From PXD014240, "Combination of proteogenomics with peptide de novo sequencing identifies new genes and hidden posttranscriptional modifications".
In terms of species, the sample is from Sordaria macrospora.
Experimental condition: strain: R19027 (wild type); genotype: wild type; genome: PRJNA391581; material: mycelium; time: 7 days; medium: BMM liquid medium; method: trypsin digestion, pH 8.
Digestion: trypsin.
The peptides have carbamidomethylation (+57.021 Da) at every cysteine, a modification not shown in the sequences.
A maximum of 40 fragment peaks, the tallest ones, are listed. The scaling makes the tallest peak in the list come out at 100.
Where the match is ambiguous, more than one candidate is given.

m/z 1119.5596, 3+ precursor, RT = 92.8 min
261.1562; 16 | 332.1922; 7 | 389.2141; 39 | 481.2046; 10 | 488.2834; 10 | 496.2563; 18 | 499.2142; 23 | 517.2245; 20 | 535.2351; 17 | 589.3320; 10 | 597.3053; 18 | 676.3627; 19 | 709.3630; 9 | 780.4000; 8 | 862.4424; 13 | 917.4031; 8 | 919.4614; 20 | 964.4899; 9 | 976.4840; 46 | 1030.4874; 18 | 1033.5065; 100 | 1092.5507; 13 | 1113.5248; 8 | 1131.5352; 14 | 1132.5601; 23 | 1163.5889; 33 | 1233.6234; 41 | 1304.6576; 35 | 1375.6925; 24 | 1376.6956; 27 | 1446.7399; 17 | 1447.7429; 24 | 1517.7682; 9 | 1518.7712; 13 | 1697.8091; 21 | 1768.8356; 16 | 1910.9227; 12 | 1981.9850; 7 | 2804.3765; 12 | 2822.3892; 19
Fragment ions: y3 +GGK 261.1562 | y4 +A 332.1922 | y5 +G 389.2141 | y6 +V 488.2834 | y7 +T 589.3320 | y8 +S 676.3627 | y9 +W 862.4424 | y10 +G 919.4614 | y11 +G 976.4840 | y12 +G 1033.5065 | y14 +TV 1233.6234 | y15 +A 1304.6576 | y16 +A 1375.6925 | y17 +A 1446.7399 | y18 +A 1517.7682 | b6 535.2351 | b10 917.4031 | b11 +I 1030.4874 | b12 +T 1131.5352 | b19 1697.8091 | b20 +A 1768.8356 | b22 +AA 1910.9227 | b6-H2O 517.2245 | b12-H2O 1113.5248 | int. PPGMI 496.2563 | int. PPGMIT 597.3053 | y16 isotope 1376.6956 | y17 isotope 1447.7429 | y18 isotope 1518.7712
Plausible peptides:
  TSSTSAPPGMITPGAAAQAAAAAAATVGGGWSTVGAGGK (99%)
Modified residues: none
Elemental formula: C142H230N42O50S
Precursor error: +3.1 ppm
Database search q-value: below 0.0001
Taxon: Sordaria macrospora
Neutral mass: 3355.657 Da
Order taken from the database: T1-A6, P7-M10, P13-A19, T26-V27, G37-K39